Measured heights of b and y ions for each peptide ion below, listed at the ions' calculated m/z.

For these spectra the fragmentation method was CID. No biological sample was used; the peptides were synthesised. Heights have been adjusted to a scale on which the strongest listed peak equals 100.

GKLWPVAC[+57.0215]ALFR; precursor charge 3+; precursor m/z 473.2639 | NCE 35
1096.597/1 <b10>,
983.513/2 <b9>,
933.497/1 <y8>,
912.476/4 <b8>,
836.445/2 <y7>,
752.445/17 <b7>,
737.376/51 <y6>,
681.408/23 <b6>,
680.882/1 <y11++>,
666.339/39 <y5>,
622.336/9 <b11++>,
616.834/6 <y10++>,
582.340/6 <b5>,
560.292/19 <y9++>,
548.802/33 <b10++>,
506.309/58 <y4>,
492.260/45 <b9++>,
485.287/68 <b4>,
467.252/100 <y8++>,
456.742/52 <b8++>,
435.271/49 <y3>,
418.726/2 <y7++>,
376.726/43 <b7++>,
369.192/45 <y6++>,
341.208/39 <b6++>,
333.673/41 <y5++>,
322.187/33 <y2>,
299.208/4 <b3>,
291.674/6 <b5++>,
253.658/6 <y4++>,
243.147/1 <b4++>,
218.139/2 <y3++>,
186.124/3 <b2>,
175.119/4 <y1>

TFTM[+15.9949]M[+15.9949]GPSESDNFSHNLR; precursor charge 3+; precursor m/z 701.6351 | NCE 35
1564.593/1 <b14>,
1477.561/1 <b13>,
1459.656/1 <y13>,
1402.635/1 <y12>,
1330.493/1 <b12>,
1305.582/1 <y11>,
1218.550/2 <y10>,
1216.450/1 <b11>,
1101.423/1 <b10>,
1089.507/4 <y9>,
1014.391/2 <b9>,
1002.475/6 <y8>,
1001.425/2 <y17++>,
964.893/3 <b17++>,
927.891/100 <y16++>,
887.448/10 <y7>,
885.348/2 <b8>,
877.367/62 <y15++>,
851.330/2 <b15++>,
803.849/55 <y14++>,
798.316/3 <b7>,
773.405/5 <y6>,
730.332/49 <y13++>,
701.821/1 <y12++>,
653.295/18 <y11++>,
644.242/74 <b5>,
626.337/38 <y5>,
545.257/15 <y9++>,
539.305/9 <y4>,
501.741/8 <y8++>,
497.206/8 <b4>,
444.228/15 <y7++>,
402.246/8 <y3>,
387.206/2 <y6++>,
350.171/4 <b3>,
313.672/6 <y5++>,
288.203/3 <y2>,
270.156/4 <y4++>,
249.123/10 <b2>

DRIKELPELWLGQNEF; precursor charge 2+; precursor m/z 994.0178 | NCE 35
1821.949/1 <b15>,
1715.900/3 <y14>,
1692.907/1 <b14>,
1602.816/3 <y13>,
1578.864/9 <b13>,
1474.721/4 <y12>,
1450.805/12 <b12>,
1393.784/75 <b11>,
1345.679/23 <y11>,
1280.700/72 <b10>,
1232.595/78 <y10>,
1135.542/3 <y9>,
1094.620/64 <b9>,
1006.499/7 <y8>,
981.536/28 <b8>,
936.504/64 <y15++>,
911.478/100 <b15++>,
893.415/40 <y7>,
858.454/9 <y14++>,
852.494/9 <b7>,
846.957/29 <b14++>,
789.936/18 <b13++>,
755.441/100 <b6>,
725.906/4 <b12++>,
707.336/24 <y6>,
697.396/8 <b11++>,
642.357/29 <b5>,
594.252/9 <y5>,
537.230/4 <y4>,
513.314/21 <b4>,
491.272/1 <b8++>,
409.172/5 <y3>,
385.219/3 <b3>,
295.129/1 <y2>

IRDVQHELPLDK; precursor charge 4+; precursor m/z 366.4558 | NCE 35
991.532/1 <b8>,
878.448/1 <b7>,
749.405/1 <b6>,
714.403/1 <y6>,
675.362/1 <y11++>,
658.852/1 <b11++>,
612.346/1 <b5>,
601.338/2 <b10++>,
597.312/1 <y10++>,
585.361/1 <y5>,
544.796/27 <b9++>,
539.798/1 <y9++>,
496.270/100 <b8++>,
490.264/7 <y8++>,
484.288/1 <b4>,
472.277/29 <y4>,
450.577/7 <y11+++>,
439.728/47 <b7++>,
439.570/1 <b11+++>,
426.235/3 <y7++>,
401.228/1 <b10+++>,
398.544/1 <y10+++>,
385.219/7 <b3>,
375.224/22 <y3>,
375.206/22 <b6++>,
363.533/1 <b9+++>,
360.201/1 <y9+++>,
357.705/8 <y6++>,
331.182/7 <b8+++>,
327.178/1 <y8+++>,
306.677/1 <b5++>,
293.487/4 <b7+++>,
284.492/1 <y7+++>,
270.192/1 <b2>,
262.140/27 <y2>,
250.473/1 <b6+++>,
242.648/1 <b4++>,
236.642/32 <y4++>,
193.113/1 <b3++>,
188.116/1 <y3++>,
147.113/5 <y1>

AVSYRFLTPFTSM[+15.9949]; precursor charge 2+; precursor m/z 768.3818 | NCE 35
1370.710/4 <b12>,
1365.651/1 <y11>,
1283.678/8 <b11>,
1278.619/1 <y10>,
1182.631/8 <b10>,
1115.555/1 <y9>,
1035.562/1 <b9>,
959.454/4 <y8>,
938.509/100 <b8>,
837.462/43 <b7>,
812.386/2 <y7>,
732.863/1 <y12++>,
724.378/3 <b6>,
699.302/37 <y6>,
685.859/2 <b12++>,
683.329/5 <y11++>,
642.343/1 <b11++>,
639.813/1 <y10++>,
598.254/94 <y5>,
591.819/1 <b10++>,
577.309/4 <b5>,
518.285/1 <b9++>,
501.201/1 <y4>,
469.758/1 <b8++>,
421.208/1 <b4>,
419.235/1 <b7++>,
362.692/1 <b6++>,
354.133/3 <y3>,
258.145/1 <b3>,
253.085/2 <y2>

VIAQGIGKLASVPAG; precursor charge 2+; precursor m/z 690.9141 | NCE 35
1281.753/1 <y14>,
1168.668/1 <y13>,
1137.699/100 <b12>,
1097.631/1 <y12>,
1038.631/8 <b11>,
969.573/2 <y11>,
951.599/17 <b10>,
912.551/1 <y10>,
880.561/3 <b9>,
799.467/8 <y9>,
767.477/2 <b8>,
742.446/1 <y8>,
653.398/3 <b14++>,
641.380/1 <y14++>,
639.382/2 <b7>,
617.880/2 <b13++>,
614.351/1 <y7>,
584.838/3 <y13++>,
582.361/6 <b6>,
569.353/4 <b12++>,
549.319/2 <y12++>,
519.819/1 <b11++>,
501.267/1 <y6>,
485.290/1 <y11++>,
476.303/1 <b10++>,
469.277/1 <b5>,
430.230/3 <y5>,
412.255/1 <b4>,
384.242/1 <b8++>,
371.727/1 <y8++>,
343.198/4 <y4>,
284.197/1 <b3>,
244.129/39 <y3>,
213.160/1 <b2>

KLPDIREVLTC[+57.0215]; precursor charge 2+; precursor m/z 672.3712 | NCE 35
1215.640/10 <y10>,
1165.694/4 <b10>,
1102.556/100 <y9>,
1064.646/13 <b9>,
1005.503/4 <y8>,
951.562/10 <b8>,
890.476/33 <y7>,
852.494/3 <b7>,
777.392/4 <y6>,
723.451/2 <b6>,
621.291/1 <y5>,
608.324/22 <y10++>,
583.351/21 <b10++>,
567.350/1 <b5>,
551.782/31 <y9++>,
532.827/5 <b9++>,
503.255/1 <y8++>,
492.249/1 <y4>,
476.285/1 <b8++>,
454.266/13 <b4>,
426.751/1 <b7++>,
393.180/3 <y3>,
389.200/1 <y6++>,
362.229/1 <b6++>,
339.239/1 <b3>,
284.179/1 <b5++>,
280.096/10 <y2>,
242.186/7 <b2>